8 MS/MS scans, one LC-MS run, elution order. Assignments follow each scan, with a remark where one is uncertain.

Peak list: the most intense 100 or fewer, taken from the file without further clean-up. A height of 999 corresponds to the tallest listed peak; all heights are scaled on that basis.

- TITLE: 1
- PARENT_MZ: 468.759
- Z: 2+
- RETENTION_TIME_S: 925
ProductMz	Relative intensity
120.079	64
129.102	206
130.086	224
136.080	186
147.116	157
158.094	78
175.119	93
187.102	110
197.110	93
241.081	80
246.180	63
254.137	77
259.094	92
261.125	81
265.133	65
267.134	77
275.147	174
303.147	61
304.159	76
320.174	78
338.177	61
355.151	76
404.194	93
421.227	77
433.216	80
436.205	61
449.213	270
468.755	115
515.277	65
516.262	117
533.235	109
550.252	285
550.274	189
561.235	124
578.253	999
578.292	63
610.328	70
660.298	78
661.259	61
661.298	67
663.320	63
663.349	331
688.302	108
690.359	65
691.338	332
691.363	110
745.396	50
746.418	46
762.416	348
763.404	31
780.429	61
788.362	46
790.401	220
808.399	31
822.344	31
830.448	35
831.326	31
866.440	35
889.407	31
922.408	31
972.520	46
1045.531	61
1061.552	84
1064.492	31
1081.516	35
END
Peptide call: RYEEIVK (confidence 90%)
PTMs: none | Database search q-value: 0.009
Peak assignments: 578.25 (b4), 762.42 (a6), 691.34 (b5), 449.21 (b3), 130.09 (y1-NH3), 790.40 (b6), 129.10 (y1-H2O), 561.24 (b4-NH3), 320.17 (b2), 246.18 (y2), 303.15 (b2-NH3)

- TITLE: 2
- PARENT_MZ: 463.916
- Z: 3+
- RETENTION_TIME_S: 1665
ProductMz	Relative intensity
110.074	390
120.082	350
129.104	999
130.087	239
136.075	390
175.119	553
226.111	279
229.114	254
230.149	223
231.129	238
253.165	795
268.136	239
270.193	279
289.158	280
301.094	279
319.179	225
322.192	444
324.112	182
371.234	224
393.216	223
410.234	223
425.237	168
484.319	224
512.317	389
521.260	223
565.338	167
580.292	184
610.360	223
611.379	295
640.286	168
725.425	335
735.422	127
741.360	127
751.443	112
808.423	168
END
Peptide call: no peptide assigned

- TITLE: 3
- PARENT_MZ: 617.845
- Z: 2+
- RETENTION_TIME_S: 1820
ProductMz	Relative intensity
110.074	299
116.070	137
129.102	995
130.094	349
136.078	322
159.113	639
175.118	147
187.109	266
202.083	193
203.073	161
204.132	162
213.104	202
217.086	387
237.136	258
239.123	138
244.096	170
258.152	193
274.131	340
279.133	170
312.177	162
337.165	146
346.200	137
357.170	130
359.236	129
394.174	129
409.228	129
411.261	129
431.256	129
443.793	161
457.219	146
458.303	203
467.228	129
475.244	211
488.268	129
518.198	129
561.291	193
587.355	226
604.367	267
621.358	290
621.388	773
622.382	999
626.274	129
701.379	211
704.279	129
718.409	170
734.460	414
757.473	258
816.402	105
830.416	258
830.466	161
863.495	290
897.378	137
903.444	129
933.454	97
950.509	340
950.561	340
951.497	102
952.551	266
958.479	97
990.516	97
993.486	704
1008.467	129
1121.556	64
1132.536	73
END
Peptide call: unidentified

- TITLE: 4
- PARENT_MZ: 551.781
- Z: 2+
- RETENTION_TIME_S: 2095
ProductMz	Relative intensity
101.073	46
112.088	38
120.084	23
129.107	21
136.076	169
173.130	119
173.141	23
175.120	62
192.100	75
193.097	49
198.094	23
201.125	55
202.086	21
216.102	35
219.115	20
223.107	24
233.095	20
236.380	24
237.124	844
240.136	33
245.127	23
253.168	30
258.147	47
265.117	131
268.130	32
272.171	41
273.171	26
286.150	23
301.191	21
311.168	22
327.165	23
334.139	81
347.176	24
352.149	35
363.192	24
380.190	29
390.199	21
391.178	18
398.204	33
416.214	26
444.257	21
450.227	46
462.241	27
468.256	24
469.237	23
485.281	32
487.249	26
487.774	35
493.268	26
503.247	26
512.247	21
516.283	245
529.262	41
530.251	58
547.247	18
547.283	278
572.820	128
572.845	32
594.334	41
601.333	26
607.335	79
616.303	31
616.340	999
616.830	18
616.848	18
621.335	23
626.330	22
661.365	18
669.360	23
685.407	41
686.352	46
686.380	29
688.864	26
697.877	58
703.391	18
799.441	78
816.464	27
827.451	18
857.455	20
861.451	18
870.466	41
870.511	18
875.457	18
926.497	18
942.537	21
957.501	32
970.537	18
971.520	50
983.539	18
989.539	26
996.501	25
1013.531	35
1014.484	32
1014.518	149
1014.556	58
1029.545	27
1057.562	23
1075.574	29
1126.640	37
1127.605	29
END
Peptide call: MGARASQEPR (confidence 35%)
Peak assignments: 175.12 (y1), 971.52 (y9), 101.07 (Imm-Q), 272.17 (y2), 529.26 (y4), 112.09 (Imm-R-NH3), 398.20 (b4-H2O), 616.30 (y5), 416.21 (b4), 487.25 (b5), 469.24 (b5-H2O), 512.25 (y4-NH3)

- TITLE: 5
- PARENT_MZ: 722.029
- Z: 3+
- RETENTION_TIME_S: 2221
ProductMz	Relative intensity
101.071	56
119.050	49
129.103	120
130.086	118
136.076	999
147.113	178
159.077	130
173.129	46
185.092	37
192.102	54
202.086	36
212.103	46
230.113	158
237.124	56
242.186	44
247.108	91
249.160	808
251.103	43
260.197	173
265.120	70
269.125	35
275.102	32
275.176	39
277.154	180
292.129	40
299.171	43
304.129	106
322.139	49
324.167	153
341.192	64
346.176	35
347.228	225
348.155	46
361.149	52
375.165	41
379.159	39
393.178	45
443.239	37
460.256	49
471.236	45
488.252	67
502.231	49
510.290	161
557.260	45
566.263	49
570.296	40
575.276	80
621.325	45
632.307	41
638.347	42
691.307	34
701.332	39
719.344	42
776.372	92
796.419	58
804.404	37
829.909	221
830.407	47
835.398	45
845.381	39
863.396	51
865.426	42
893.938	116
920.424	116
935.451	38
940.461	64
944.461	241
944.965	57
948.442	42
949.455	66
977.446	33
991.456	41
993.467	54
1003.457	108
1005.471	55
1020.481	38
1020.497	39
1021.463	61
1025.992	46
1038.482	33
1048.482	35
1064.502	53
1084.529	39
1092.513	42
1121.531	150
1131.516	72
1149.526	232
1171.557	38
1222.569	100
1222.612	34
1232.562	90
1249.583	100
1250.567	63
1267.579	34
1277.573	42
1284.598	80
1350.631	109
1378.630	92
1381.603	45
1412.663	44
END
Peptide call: IYRIEWATSDFGQSSLYK (confidence 40%)
Peak assignments: 136.08 (Imm-Y), 249.16 (a2), 944.46 (y16++), 277.15 (b2), 147.11 (y1), 510.29 (y4), 129.10 (y1-H2O), 130.09 (y1-NH3), 1232.56 (y11), 1131.52 (y10), 944.97 (y16++ 13C), 101.07 (Imm-Q), 566.26 (y10++), 1025.99 (y17++), 557.26 (y10-H2O++), 299.17 (y5++), 935.45 (y16-H2O++)

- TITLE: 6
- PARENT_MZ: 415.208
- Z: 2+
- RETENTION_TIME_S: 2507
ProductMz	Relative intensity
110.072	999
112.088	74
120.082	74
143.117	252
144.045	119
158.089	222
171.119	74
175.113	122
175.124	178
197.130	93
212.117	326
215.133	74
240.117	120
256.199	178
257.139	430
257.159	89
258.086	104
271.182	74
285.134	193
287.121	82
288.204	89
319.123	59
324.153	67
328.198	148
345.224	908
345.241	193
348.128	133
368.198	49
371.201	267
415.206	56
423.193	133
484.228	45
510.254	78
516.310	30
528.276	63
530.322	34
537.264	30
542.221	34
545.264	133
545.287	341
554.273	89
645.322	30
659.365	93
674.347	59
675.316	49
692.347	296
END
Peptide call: none found

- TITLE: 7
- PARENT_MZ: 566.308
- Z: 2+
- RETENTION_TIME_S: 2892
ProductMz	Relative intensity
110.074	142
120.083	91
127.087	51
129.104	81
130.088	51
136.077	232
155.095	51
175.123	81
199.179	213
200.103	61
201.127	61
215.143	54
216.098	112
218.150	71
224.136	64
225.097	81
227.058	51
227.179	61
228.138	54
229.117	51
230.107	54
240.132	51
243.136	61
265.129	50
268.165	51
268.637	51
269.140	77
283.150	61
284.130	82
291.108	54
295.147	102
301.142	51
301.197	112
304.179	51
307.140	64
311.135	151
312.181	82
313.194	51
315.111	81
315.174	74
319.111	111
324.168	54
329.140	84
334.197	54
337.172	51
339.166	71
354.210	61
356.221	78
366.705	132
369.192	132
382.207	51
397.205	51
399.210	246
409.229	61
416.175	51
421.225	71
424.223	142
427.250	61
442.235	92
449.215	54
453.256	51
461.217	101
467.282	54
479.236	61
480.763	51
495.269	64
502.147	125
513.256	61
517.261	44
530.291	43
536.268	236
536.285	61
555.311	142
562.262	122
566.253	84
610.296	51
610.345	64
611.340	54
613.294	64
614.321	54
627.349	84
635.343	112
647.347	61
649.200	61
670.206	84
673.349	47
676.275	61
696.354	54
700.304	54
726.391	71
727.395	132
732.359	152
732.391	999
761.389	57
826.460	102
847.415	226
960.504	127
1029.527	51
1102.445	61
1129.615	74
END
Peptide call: not identified

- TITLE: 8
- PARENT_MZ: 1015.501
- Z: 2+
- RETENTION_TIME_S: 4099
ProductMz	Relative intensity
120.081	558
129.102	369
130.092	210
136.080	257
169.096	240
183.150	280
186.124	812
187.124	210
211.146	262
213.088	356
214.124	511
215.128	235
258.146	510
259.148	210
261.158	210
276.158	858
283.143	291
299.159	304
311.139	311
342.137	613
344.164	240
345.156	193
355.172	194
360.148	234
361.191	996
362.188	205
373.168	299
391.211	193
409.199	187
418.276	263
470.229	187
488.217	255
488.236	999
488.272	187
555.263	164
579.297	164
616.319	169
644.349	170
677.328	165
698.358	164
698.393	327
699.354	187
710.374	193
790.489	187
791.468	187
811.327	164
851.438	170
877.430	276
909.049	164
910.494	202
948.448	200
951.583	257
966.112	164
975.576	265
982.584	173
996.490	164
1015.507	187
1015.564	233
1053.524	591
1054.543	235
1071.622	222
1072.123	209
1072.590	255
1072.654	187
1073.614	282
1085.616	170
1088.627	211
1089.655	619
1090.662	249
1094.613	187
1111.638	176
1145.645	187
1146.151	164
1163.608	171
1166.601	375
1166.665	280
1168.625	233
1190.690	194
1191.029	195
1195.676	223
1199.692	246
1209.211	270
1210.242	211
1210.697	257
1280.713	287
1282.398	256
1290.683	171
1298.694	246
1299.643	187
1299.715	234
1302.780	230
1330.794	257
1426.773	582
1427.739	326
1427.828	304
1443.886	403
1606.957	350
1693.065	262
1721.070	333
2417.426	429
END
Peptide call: no reliable match

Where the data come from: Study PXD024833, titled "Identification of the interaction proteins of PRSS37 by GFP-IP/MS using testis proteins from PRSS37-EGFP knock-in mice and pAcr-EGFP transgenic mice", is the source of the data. The sample was prepared from Mus musculus. The study seeks interaction partners of the testis serine protease PRSS37. GFP immunoprecipitations from testis lysates of PRSS37-EGFP knock-in heterozygous mice (three) were compared with those from pAcr-EGFP transgenic mice (three), which served as negative controls for nonspecific binding to anti-GFP beads. Sample conditions: material: testis; genotype: pAcr-EGFP transgenic; extract: anti-GFP immunoprecipitation. Proteins were subjected to digestion with trypsin. What were the spectra measured on? TripleTOF 5600.